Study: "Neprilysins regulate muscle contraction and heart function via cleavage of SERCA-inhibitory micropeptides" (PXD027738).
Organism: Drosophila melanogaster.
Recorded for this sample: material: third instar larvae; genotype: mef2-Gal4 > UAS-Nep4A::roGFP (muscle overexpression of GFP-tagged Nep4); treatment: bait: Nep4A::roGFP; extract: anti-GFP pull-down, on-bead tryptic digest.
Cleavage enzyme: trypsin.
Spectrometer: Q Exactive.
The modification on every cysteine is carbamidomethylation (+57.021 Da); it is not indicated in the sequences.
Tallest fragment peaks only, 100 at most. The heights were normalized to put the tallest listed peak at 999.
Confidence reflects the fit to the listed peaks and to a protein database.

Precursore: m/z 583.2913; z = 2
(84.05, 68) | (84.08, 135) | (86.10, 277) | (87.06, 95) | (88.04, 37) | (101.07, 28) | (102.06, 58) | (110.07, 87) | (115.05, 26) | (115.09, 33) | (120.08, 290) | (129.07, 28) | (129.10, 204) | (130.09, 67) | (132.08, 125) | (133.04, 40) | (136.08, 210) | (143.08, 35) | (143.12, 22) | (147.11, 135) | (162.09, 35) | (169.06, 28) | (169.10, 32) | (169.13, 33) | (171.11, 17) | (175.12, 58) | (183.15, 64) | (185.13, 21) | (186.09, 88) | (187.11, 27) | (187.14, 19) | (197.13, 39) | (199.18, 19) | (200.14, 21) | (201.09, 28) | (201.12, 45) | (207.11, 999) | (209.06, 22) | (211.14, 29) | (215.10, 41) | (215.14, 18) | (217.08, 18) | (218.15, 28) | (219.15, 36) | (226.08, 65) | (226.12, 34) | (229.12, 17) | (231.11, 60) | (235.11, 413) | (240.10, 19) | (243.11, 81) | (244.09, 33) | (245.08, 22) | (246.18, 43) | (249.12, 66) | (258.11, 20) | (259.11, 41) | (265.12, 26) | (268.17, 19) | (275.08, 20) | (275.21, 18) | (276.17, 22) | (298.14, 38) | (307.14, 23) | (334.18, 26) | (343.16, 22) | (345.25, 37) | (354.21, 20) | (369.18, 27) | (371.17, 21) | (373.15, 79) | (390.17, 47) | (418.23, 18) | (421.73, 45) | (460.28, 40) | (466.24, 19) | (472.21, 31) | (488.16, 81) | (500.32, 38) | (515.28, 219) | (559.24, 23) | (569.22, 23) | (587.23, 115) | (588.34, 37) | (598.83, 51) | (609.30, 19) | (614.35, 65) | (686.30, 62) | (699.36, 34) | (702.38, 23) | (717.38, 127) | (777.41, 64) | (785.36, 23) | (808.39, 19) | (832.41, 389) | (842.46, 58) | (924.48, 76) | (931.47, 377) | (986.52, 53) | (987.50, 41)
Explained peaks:
147.11 → y1
246.18 → y2
345.25 → y3
460.28 → y4
588.34 → y5
717.38 → y6
832.41 → y7
931.47 → y8
466.24 → y8 2+
235.11 → b2
334.18 → b3
129.10 → y1-H2O
130.09 → y1-NH3
699.36 → y6-H2O
207.11 → a2
187.11 → int VD-CO
215.10 → int VD
217.08 → int DE-CO
240.10 → int EQ-H2O
244.09 → int QD
245.08 → int DE
258.11 → int EQ
472.21 → int VDEQ
488.16 → int DEQD
84.05 → E-H2O immonium
84.08 → K-NH3 immonium
88.04 → D immonium
101.07 → Q immonium
102.06 → E immonium
120.08 → F immonium
Top candidate: SFVDEQDVVK 0.99
PTMs: none
Calculated monoisotopic mass: 1164.5663 Da
Precursor mass error: +1.5 ppm
Bond coverage: 8 of 9
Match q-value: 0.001
Neutral mass: 1164.568 Da